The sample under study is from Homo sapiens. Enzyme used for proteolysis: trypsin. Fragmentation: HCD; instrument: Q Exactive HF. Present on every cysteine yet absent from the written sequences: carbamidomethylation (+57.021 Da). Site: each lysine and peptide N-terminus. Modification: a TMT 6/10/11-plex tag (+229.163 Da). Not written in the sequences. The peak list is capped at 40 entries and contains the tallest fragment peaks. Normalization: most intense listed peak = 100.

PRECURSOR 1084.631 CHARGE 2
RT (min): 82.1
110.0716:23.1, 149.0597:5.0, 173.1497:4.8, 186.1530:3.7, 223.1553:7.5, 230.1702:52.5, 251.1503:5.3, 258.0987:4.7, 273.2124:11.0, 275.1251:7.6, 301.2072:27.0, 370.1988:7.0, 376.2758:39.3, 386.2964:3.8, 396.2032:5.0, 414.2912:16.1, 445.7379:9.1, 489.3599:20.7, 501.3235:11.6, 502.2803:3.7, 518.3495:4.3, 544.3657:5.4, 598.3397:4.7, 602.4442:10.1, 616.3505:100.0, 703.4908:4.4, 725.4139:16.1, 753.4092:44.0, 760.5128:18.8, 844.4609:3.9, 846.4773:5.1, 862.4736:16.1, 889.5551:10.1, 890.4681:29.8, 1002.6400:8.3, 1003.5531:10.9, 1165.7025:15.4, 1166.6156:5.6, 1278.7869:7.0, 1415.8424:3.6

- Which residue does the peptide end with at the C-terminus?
  Residue: lysine (K).

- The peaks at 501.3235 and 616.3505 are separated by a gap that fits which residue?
  Gap 115.0270: aspartate (D), residue mass 115.0269.

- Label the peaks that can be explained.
  y1 376.2758
y2 489.3599
y3 602.4442
y4 703.4908
y5 760.5128
y6 889.5551
y7 1002.6400
y8 1165.7025
y9 1278.7869
y10 1415.8424
b1 301.2072
b2 414.2912
b3 501.3235
b4 616.3505
b5 753.4092
b6 890.4681
b7 1003.5531
b7^2 502.2803
b8 1166.6156
b4-H2O 598.3397
a1 273.2124
a2 386.2964
a5 725.4139
a6 862.4736
internal HI-CO 223.1553
internal HI 251.1503
internal HH 275.1251
Imm-H 110.0716
cleaved tag 230.1702

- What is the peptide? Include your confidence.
  ALSDHHIYLEGTLLK (confidence 99%)

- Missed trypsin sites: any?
  None present.

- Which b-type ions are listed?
  b1, b2, b3, b4, b5, b6, b7 and b8.